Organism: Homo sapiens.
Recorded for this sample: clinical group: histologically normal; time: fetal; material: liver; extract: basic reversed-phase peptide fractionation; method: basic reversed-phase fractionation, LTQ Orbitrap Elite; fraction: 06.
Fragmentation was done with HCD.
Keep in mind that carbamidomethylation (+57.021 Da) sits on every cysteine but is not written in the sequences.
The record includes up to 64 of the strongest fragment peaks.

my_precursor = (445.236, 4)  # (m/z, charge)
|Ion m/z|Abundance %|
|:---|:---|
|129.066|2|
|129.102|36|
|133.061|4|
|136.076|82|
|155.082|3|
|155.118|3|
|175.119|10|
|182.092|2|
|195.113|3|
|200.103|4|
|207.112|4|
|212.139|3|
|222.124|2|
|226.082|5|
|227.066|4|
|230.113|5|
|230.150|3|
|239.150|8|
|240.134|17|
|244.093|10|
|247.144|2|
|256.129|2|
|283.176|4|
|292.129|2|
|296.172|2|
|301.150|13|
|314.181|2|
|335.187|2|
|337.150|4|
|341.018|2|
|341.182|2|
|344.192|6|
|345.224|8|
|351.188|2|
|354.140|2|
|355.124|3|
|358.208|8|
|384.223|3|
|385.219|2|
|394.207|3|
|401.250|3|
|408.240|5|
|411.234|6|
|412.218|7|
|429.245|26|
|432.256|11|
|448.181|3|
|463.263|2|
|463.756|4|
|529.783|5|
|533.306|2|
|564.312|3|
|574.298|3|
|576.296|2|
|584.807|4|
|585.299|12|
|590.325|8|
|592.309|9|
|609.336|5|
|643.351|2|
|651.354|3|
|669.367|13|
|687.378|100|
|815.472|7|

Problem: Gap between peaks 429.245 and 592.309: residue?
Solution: The step is 163.064; tyrosine (Y) has residue mass 163.063 and matches it.

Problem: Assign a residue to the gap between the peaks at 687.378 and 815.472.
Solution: A gap of 128.094 fits lysine (K), residue mass 128.095.

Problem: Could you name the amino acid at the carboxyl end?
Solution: Arginine [R].

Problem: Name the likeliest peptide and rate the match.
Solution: KTQAYQDQKPGTSGLR
Confidence: very high, 99%

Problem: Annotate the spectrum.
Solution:
mz,ion
136.08,Y immonium
155.08,internal-PG
175.12,y(1)
200.10,internal-QA
212.14,b(2)-H2O
230.11,internal-TQ
230.15,b(2)
244.09,internal-QD
256.13,internal-PGT
283.18,internal-KPG
292.13,internal-YQ
301.15,internal-TQA
335.19,y(7)-H2O(2+)
341.18,b(3)-NH3
344.19,y(7)(2+)
345.22,y(3)
358.21,b(3)
384.22,internal-KPGT
401.25,a(4)
408.24,y(8)(2+)
411.23,b(4)-H2O
412.22,b(4)-NH3
429.25,b(4)
432.26,y(4)
463.26,y(9)-H2O(2+)
463.76,y(9)-NH3(2+)
529.78,y(10)(2+)
533.31,y(5)
564.31,a(5)
574.30,b(5)-H2O
584.81,y(11)-H2O(2+)
585.30,y(11)-NH3(2+)
590.33,y(6)
592.31,b(5)
669.37,y(7)-H2O
687.38,y(7)
815.47,y(8)